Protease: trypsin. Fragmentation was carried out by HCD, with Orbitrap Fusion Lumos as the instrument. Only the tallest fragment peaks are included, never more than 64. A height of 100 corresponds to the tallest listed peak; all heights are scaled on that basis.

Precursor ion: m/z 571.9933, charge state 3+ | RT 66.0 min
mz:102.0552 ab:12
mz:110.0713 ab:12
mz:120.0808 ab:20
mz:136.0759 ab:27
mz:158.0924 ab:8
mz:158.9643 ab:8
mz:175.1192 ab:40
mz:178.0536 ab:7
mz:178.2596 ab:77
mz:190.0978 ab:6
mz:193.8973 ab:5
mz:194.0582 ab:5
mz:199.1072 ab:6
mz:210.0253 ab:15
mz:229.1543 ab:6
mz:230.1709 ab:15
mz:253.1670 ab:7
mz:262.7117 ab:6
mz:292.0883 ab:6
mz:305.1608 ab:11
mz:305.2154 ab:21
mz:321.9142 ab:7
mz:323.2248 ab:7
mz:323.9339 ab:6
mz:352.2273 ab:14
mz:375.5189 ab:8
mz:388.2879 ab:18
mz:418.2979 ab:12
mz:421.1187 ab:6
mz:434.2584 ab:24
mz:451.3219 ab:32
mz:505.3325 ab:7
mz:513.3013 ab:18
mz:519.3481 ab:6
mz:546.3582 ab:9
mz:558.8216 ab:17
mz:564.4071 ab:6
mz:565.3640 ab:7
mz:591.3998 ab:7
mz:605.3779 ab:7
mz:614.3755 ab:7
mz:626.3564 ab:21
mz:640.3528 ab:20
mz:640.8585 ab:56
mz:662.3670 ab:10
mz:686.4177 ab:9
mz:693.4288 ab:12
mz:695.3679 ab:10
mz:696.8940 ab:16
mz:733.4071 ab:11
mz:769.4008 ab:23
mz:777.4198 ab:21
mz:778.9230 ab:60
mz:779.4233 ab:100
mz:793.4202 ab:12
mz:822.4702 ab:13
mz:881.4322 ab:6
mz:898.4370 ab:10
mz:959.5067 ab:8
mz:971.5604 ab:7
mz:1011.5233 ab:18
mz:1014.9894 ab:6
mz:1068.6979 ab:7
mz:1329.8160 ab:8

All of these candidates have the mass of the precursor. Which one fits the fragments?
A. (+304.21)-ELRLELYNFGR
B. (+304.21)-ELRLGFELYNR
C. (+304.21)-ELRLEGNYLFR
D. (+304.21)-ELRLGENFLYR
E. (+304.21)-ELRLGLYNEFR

C fits best. Matched b and y ion counts: 7 for A, 6 for B, 10 for C, 7 for D and 7 for E.

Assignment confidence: near certain, 99%
Assignments: 102.0552 imm. E, 120.0808 imm. F, 136.0759 imm. Y, 158.0924 y1-NH3, 175.1192 y1, 305.1608 y2-NH3, 305.2154 whole tag, 352.2273 b3++, 434.2584 b1, 519.3481 a2, 558.8216 b7++, 640.3528 b8++, 640.8585 y10++, 686.4177 b3-NH3, 696.8940 b9++, 769.4008 y6, 898.4370 y7, 1011.5233 y8